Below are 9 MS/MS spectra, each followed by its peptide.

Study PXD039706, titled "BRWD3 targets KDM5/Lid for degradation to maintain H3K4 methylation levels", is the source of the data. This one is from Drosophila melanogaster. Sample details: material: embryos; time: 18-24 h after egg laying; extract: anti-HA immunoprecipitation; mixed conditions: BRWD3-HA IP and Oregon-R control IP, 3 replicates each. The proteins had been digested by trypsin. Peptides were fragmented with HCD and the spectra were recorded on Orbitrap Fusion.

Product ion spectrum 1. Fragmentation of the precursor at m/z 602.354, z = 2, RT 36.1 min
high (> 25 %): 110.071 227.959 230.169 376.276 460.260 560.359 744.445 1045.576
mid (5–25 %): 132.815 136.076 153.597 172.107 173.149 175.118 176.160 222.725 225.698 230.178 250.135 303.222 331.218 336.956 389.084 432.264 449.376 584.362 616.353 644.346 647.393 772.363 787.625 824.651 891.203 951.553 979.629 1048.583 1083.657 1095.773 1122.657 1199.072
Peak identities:
mz,ion
376.276,y1
560.359,y3
647.393,y4
744.445,y5
331.218,b1
460.260,b2
644.346,b4
303.222,a1
432.264,a2
616.353,a4
230.169,whole tag
Plausible peptides:
* (tmt)-TEPSPSK(tmt) (confidence 0.95)

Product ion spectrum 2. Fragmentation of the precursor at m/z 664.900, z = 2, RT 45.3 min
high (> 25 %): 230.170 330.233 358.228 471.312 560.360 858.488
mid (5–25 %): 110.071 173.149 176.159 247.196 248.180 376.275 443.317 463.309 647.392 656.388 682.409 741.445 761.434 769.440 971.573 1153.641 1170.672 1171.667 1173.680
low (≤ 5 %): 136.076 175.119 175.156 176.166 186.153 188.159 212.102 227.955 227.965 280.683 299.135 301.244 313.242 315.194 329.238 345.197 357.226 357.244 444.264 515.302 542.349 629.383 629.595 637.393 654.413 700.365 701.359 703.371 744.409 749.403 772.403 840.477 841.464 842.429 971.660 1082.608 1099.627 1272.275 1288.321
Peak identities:
mz,ion
376.275,y1
463.309,y2
560.360,y3
647.392,y4
761.434,y5
858.488,y6
971.573,y7
358.228,b1
471.312,b2
682.409,b4
769.440,b5
542.349,y3-18
629.383,y4-18
315.194,y4-18^2
744.409,y5-17
840.477,y6-18
841.464,y6-17
330.233,a1
443.317,a2
654.413,a4
741.445,a5
656.388,p-17^2
212.102,int PN
299.135,int PNS
230.170,whole tag
Plausible peptides:
* (tmt)-QLPNSPSK(tmt) (confidence 0.99)

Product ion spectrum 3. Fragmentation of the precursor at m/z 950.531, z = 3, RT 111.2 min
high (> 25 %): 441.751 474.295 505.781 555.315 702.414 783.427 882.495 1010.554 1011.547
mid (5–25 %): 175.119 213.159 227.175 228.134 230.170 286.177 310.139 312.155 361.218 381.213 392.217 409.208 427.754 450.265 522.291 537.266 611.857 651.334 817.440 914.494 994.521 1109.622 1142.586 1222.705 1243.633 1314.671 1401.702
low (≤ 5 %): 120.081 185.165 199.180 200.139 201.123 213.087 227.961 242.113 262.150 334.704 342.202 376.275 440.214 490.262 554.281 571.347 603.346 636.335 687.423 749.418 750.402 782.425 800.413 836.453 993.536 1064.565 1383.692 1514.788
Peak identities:
mz,ion
175.119,y1
262.150,y2
490.262,y4
603.346,y5
702.414,y6
817.440,y7
914.494,y8
1011.547,y9
1142.586,y10
1243.633,y11
1314.671,y12
1401.702,y13
1514.788,y14
474.295,b2
571.347,b3
783.427,b5
882.495,b6
1010.554,b7
1109.622,b8
1222.705,b9
800.413,y7-17
994.521,y9-17
1383.692,y13-18
993.536,b7-17
185.165,int VI-28
199.180,int IL-28
200.139,int VQ-28
201.123,int LS
213.087,int PD
213.159,int VI
227.175,int IL
228.134,int VQ
310.139,int PPD
312.155,int PDV
342.202,int VLE
409.208,int PPDV
440.214,int PDVQ
522.291,int PPDVL
537.266,int PPDVQ
554.281,int PDVLE
636.335,int PPDVQV
651.334,int PPDVLE
230.170,whole tag
Plausible peptides:
* (tmt)-MLPPDVQVILLSATMPPDVLEVSR (confidence 0.99)

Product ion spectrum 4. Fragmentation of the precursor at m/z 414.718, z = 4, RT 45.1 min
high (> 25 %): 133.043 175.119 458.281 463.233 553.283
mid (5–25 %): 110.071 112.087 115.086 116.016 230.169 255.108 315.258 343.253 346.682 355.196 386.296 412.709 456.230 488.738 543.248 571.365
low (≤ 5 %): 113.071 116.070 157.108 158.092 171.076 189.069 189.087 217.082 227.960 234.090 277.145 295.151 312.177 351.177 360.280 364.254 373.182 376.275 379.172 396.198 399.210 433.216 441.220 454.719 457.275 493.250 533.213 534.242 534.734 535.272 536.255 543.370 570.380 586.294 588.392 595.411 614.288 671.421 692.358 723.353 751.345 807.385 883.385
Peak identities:
mz,ion
175.119,y1
312.177,y2
399.210,y3
456.230,y4
553.283,y5
277.145,y5^2
355.196,y6^2
412.709,y7^2
463.233,y8^2
543.248,y9^2
343.253,b1
458.281,b2
571.365,b3
157.108,y1-18
158.092,y1-17
295.151,y2-17
535.272,y5-18
536.255,y5-17
692.358,y6-17
346.682,y6-17^2
807.385,y7-17
454.719,y8-17^2
534.242,y9-18^2
534.734,y9-17^2
315.258,a1
543.370,a3
189.087,int TD-28
217.082,int TD
373.182,int TDR
379.172,int PGSH
533.213,int C(cam)TDR
110.071,imm(H)
112.087,imm(R-17)
133.043,imm(C(cam))
230.169,whole tag
Plausible peptides:
* (tmt)-LDLC(cam)TDRPGSHR (confidence 0.99)

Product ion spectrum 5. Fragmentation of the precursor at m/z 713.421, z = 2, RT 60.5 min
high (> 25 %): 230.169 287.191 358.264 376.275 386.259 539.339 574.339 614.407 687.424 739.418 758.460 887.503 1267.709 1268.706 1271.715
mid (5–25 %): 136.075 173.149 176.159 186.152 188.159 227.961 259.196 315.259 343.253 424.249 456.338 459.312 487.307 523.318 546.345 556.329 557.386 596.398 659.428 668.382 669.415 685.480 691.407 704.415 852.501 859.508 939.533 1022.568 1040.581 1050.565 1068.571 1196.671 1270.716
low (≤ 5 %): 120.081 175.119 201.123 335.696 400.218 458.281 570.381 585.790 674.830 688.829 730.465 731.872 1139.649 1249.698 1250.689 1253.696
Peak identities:
mz,ion
376.275,y1
539.339,y2
668.382,y3
739.418,y4
852.501,y5
939.533,y6
1040.581,y7
1139.649,y8
287.191,b1
386.259,b2
487.307,b3
574.339,b4
687.424,b5
758.460,b6
887.503,b7
1050.565,b8
1022.568,y7-18
556.329,b4-18
669.415,b5-18
259.196,a1
358.264,a2
459.312,a3
546.345,a4
659.428,a5
730.465,a6
859.508,a7
704.415,p-18^2
201.123,int VT
136.075,imm(Y)
230.169,whole tag
Plausible peptides:
* (tmt)-GVTSLAEYK(tmt) (confidence 0.99)

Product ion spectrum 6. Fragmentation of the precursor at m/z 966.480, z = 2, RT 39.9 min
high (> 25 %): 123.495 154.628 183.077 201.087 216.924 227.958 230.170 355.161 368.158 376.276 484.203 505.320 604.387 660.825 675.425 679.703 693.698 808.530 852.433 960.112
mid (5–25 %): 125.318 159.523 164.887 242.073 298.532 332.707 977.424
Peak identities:
mz,ion
376.276,y1
505.320,y2
604.387,y3
675.425,y4
201.087,b2
183.077,b2-18
355.161,b4-18
484.203,b5-18
230.170,whole tag
Plausible peptides:
* (ac)-SAATEQQNNGDVAVEK(tmt) (confidence 0.90)

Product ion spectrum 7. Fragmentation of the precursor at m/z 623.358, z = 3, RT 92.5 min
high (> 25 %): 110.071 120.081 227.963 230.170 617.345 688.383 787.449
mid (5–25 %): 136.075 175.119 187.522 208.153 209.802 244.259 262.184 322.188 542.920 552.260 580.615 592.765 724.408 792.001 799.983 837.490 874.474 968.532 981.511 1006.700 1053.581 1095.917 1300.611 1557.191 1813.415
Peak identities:
mz,ion
175.119,y1
724.408,y6
837.490,y7
968.532,y8
617.345,b4
688.383,b5
787.449,b6
322.188,int LAH
110.071,imm(H)
230.170,whole tag
Plausible peptides:
* (tmt)-QSTAAVIMLAHLLDR (confidence 0.99)

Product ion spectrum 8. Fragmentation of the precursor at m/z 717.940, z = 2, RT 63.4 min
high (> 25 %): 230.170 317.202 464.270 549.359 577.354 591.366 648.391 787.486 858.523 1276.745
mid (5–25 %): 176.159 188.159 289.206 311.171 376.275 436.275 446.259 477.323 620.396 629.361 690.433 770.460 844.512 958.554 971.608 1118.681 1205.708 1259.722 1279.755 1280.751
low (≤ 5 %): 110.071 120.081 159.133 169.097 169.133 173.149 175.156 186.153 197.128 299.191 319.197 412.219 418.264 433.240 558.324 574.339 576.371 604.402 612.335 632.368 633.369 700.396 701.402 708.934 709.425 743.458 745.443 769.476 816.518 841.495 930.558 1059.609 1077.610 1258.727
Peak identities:
mz,ion
376.275,y1
477.323,y2
591.366,y3
690.433,y4
787.486,y5
858.523,y6
971.608,y7
1118.681,y8
317.202,b1
464.270,b2
577.354,b3
648.391,b4
745.443,b5
844.512,b6
958.554,b7
1059.609,b8
574.339,y3-17
769.476,y5-18
770.460,y5-17
841.495,y6-17
446.259,b2-18
289.206,a1
436.275,a2
549.359,a3
620.396,a4
816.518,a6
930.558,a7
708.934,p-18^2
709.425,p-17^2
169.097,int AP
169.133,int PV-28
197.128,int PV
311.171,int PVN
412.219,int PVNT
120.081,imm(F)
230.170,whole tag
Plausible peptides:
* (tmt)-SFLAPVNTK(tmt) (confidence 0.99)

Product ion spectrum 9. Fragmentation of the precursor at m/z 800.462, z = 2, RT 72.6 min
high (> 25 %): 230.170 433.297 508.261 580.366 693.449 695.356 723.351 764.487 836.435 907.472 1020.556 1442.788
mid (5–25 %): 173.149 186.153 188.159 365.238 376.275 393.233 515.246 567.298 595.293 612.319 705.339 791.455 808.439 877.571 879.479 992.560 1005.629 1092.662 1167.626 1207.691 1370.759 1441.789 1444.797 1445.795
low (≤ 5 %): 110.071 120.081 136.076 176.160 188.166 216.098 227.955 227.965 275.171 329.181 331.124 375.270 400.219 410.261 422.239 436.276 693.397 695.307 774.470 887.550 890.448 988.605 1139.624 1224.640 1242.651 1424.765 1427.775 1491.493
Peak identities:
mz,ion
376.275,y1
433.297,y2
580.366,y3
693.449,y4
764.487,y5
877.571,y6
1005.629,y7
1092.662,y8
1207.691,y9
393.233,b1
508.261,b2
595.293,b3
723.351,b4
836.435,b5
907.472,b6
1020.556,b7
1167.626,b8
1224.640,b9
988.605,y7-17
705.339,b4-18
890.448,b6-17
365.238,a1
567.298,a3
695.356,a4
808.439,a5
879.479,a6
992.560,a7
1139.624,a8
791.455,p-18^2
216.098,int SQ
329.181,int SQI
331.124,int DSQ
400.219,int SQIA
120.081,imm(F)
136.076,imm(Y)
230.170,whole tag
Plausible peptides:
* (tmt)-YDSQIAIFGK(tmt) (confidence 0.99)